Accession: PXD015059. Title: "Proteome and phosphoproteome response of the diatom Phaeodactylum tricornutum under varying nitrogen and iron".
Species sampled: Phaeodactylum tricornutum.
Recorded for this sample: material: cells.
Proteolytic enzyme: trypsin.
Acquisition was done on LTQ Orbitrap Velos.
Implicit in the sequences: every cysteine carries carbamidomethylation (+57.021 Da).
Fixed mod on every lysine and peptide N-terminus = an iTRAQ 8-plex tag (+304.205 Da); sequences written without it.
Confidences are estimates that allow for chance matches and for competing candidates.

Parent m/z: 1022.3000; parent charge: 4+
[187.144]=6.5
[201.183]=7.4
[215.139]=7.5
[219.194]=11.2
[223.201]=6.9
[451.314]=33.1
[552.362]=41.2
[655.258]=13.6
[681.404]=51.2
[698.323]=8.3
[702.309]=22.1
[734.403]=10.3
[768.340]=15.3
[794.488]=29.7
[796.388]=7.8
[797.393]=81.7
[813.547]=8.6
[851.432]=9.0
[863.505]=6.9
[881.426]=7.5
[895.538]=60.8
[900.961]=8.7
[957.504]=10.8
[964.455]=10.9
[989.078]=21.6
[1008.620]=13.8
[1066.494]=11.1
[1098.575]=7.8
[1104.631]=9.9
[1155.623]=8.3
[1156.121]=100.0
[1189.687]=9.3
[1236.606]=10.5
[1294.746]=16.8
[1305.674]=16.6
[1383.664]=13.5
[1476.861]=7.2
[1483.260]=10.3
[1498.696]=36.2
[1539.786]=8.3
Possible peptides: {"DDYVPGDLGFDPLGLKPSDPEELITLQ[Deamidated]TK": "99%"}
Mods: deamidation on Q27 | Chemical formula: C164[13C]21H293N40[15N]3O59 | Monoisotopic mass: 4085.1864 Da | Precursor error: -3.8 ppm | Explained intensity: 79% | From protein: Uncharacterized protein (PTTT1_LOCUS39300, A0A8J9SEX7) | Location: 117-145 | Protein's organism: Phaeodactylum tricornutum | Neutral mass: 4085.171 Da | Order not fixed by the main ion series: D1-Y3, P5-D7, L8-G9, P12-L13, G14-L15, P17-D19, P20-E22
Peak labels: 1156.121 b16(2+) | 797.393 b4 | 895.538 y5 | 681.404 y3 | 552.362 y2 | 1498.696 b11 | 451.314 y1 | 794.488 y4 | 1294.746 y18(2+) | 1305.674 b19(2+) | 1008.620 y6 | 655.258 internal PSDPEE | 1383.664 b10 | 1066.494 b7 | 1236.606 b9 | 1483.260 b22(2+) | 1104.631 y14(2+) | 1189.687 y16(2+) | 813.547 internal PLGLK | 1539.786 b23(2+) | 698.323 b3 | 215.139 internal IT | 1476.861 y10 | 863.505 y18(3+) | 187.144 internal IT-28